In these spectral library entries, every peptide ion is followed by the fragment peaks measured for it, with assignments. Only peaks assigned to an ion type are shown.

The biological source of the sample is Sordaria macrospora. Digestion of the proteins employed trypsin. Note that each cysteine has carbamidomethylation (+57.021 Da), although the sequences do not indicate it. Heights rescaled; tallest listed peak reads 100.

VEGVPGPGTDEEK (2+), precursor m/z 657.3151
102.055 [2] = E immonium
129.102 [12] = y_1-H2O
130.086 [1] = y_1-NH3
147.113 [2] = y_1
155.082 [2] = internal PG
187.071 [2] = internal EG
201.123 [14] = a_2
229.118 [26] = b_2
258.144 [2] = a_3
286.139 [50] = b_3
357.213 [22] = a_4
385.207 [6] = b_4
388.173 [2] = y_7++
465.212 [11] = y_9++
525.227 [7] = internal PGPGTD
757.326 [2] = y_7-H2O
775.345 [12] = y_7
832.366 [9] = y_8
911.406 [7] = y_9-H2O
929.417 [100] = y_9
1085.510 [5] = y_11
P(correct): 99%

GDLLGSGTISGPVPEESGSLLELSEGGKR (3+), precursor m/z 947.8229
199.181 [1] = internal LL-CO
227.102 [3] = internal PE
227.176 [1] = internal LL
254.151 [1] = internal GPV
258.145 [5] = a_3
286.139 [28] = b_3
315.168 [1] = internal LGSG
341.182 [5] = internal SGPV
356.146 [4] = internal PEE
371.230 [4] = a_4
399.221 [5] = b_4
417.258 [6] = y_4
428.250 [4] = a_5
443.176 [1] = internal PEES
456.246 [1] = b_5
515.279 [1] = a_6
543.276 [2] = b_6
546.301 [1] = y_5
633.332 [12] = y_6
683.340 [7] = b_8-H2O
701.341 [2] = b_8
746.416 [12] = y_7
796.413 [7] = b_9-H2O
875.455 [13] = y_8
883.448 [1] = b_10-H2O
940.459 [1] = b_11-H2O
970.991 [3] = y_19++
971.503 [9] = y_9-NH3
988.538 [12] = y_9
1014.501 [5] = y_20++
1071.059 [1] = y_21++
1101.620 [4] = y_10
1136.594 [3] = b_13-H2O
1188.642 [2] = y_11
1213.589 [4] = y_25-NH3++
1222.108 [3] = y_25++
1245.677 [9] = y_12
1332.731 [9] = y_13
1461.727 [3] = y_14
1590.779 [2] = y_15
1669.812 [1] = y_16-H2O
1670.797 [3] = y_16-NH3
1687.848 [100] = y_16
1940.962 [2] = y_19
2028.024 [2] = y_20
2141.082 [5] = y_21
2242.142 [3] = y_22
2386.210 [4] = y_24
P(correct): 99%

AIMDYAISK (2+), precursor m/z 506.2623
84.081 [4] = K-NH3 immonium
86.097 [57] = L/I immonium
104.053 [12] = M immonium
129.103 [7] = y_1-H2O
130.086 [2] = y_1-NH3
136.076 [5] = Y immonium
147.113 [7] = y_1
157.133 [100] = a_2
185.128 [26] = b_2
219.079 [1] = internal MD-CO
234.145 [16] = y_2
235.108 [5] = internal YA
247.075 [5] = internal MD
279.096 [4] = internal DY
347.228 [10] = y_3
348.190 [1] = internal YAI
350.133 [14] = internal DYA
410.137 [13] = internal MDY
418.268 [6] = y_4
463.217 [2] = internal DYAI
481.174 [20] = internal MDYA
581.329 [13] = y_5
696.355 [16] = y_6
827.395 [27] = y_7
P(correct): 99%

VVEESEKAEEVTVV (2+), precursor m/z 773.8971
118.085 [6] = y_1
171.149 [100] = a_2
173.128 [44] = internal VT-CO
183.113 [19] = internal VT-H2O
199.144 [77] = b_2
201.087 [3] = internal AE
201.123 [58] = internal VT
211.106 [3] = internal VE-H2O
217.155 [50] = y_2
229.118 [12] = internal VE
241.081 [3] = internal EE-H2O
259.093 [15] = internal EE
318.201 [6] = y_3
328.186 [20] = b_3
358.161 [9] = internal VEE
457.229 [17] = b_4
526.249 [6] = b_5-H2O
544.261 [7] = b_5
556.760 [3] = b_10-H2O++
565.761 [21] = b_10++
615.298 [3] = b_11++
655.287 [7] = b_6-H2O
656.817 [24] = b_12-H2O++
665.822 [17] = b_12++
673.299 [18] = b_6
801.397 [9] = b_7
872.440 [17] = b_8
973.476 [4] = a_9
983.466 [5] = b_9-H2O
1001.470 [48] = b_9
1112.506 [11] = b_10-H2O
1130.522 [83] = b_10
1201.588 [4] = y_11-H2O
1211.577 [4] = b_11-H2O
1229.587 [29] = b_11
1312.623 [74] = b_12-H2O
1330.638 [20] = b_12
P(correct): 99%